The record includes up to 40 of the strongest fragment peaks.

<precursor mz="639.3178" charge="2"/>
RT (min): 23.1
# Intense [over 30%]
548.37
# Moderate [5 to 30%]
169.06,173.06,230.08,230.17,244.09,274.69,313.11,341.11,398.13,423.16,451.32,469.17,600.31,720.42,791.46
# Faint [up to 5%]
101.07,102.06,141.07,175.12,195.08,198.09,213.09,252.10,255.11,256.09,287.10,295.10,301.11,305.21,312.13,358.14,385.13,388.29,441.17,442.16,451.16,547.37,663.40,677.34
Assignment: EGGDGAAGDPK(tmtpro)
Chance of being right: 0.99
Chemical formula: C46[13C]7H85N13[15N]2O21
Calculated mass: 1276.6220 Da
Error: -0.7 ppm
Bond coverage: 6 of 10
Taxon: Homo sapiens
Annotated peaks: a1 (102.06), b2-H2O (169.06), int(GD) (173.06), int(DP) (213.09), int(GGD) (230.08), b3 (244.09), int(GGDG) (287.10), int(GDGA) (301.11), tag ion (305.21), b4-H2O (341.11), b5-H2O (398.13), y1 (451.32), b6-H2O (469.17), y2 (548.37), y3 (663.40), y4 (720.42), y5 (791.46)

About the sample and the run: Derived from Homo sapiens. Sample details: strain: PC3; fraction: 12. The protease used was trypsin. MS instrument: Q Exactive | fragmentation: HCD.